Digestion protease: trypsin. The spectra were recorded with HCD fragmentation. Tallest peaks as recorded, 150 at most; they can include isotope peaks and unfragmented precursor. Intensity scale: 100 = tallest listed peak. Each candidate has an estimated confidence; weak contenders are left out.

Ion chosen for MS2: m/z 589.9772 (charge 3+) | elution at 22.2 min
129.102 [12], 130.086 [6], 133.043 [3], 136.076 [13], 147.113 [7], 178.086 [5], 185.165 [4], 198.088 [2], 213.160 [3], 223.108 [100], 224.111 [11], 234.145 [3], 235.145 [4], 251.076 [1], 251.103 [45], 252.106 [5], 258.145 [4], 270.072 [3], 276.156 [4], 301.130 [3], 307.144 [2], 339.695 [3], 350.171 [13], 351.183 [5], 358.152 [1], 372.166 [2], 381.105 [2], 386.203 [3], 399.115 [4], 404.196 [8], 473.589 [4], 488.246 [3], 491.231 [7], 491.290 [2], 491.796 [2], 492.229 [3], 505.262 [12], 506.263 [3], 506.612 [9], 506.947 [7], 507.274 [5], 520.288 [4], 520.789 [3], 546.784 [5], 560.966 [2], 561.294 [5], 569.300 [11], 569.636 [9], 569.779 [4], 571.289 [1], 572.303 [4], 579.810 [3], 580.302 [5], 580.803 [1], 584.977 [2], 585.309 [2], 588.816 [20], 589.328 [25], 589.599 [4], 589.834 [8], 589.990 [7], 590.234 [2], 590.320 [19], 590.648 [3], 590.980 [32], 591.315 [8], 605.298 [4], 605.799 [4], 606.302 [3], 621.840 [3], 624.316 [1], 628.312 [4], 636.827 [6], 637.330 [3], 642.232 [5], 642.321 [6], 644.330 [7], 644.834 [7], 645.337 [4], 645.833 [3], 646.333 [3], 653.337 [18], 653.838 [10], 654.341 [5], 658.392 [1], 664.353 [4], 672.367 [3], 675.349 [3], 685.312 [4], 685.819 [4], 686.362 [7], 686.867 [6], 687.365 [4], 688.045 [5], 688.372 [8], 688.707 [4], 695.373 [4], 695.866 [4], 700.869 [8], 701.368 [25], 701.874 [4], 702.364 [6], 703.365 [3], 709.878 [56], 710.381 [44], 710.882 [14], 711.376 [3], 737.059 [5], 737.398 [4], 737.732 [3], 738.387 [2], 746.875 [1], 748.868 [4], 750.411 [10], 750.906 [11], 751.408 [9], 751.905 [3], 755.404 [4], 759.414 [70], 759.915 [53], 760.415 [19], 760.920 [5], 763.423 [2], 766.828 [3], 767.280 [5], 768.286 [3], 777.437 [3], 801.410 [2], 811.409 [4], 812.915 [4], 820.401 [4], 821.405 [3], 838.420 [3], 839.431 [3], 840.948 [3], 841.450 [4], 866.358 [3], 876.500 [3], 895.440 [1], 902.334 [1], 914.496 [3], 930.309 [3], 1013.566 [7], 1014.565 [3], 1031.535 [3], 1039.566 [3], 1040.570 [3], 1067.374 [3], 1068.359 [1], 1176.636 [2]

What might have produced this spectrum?
SYVLEHQRIHTQEK
ID confidence: high

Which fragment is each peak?
129.102 y1-H2O
130.086 y1-NH3
136.076 imm(Y)
147.113 y1
185.165 int(VL-CO)
213.160 int(VL)
223.108 a2
224.111 a2 iso1
251.103 b2
252.106 b2 iso1
258.145 y2-H2O
276.156 y2
350.171 b3
386.203 y3-H2O
473.589 y11+++
505.262 y4
506.263 y4 iso1
506.612 y12+++
506.947 y12+++ iso1
520.288 y8++
520.789 y8++ iso1
560.966 y13+++
579.810 y9-H2O++
580.302 y9-NH3++
580.803 y9-NH3++ iso1
624.316 y5-H2O
642.321 y5
644.330 y10-H2O++
644.834 y10-H2O++ iso1
645.337 y10-H2O++ iso2
645.833 y10-H2O++ iso3
653.337 y10++
653.838 y10++ iso1
654.341 y10++ iso2
700.869 y11-H2O++
701.368 y11-NH3++
701.874 y11-NH3++ iso1
709.878 y11++
710.381 y11++ iso1
710.882 y11++ iso2
750.411 y12-H2O++
750.906 y12-NH3++
751.408 y12-NH3++ iso1
751.905 y12-NH3++ iso2
755.404 y6
759.414 y12++
759.915 y12++ iso1
760.415 y12++ iso2
760.920 y12++ iso3
811.409 b13++
840.948 y13++
841.450 y13++ iso1
1039.566 y8
1040.570 y8 iso1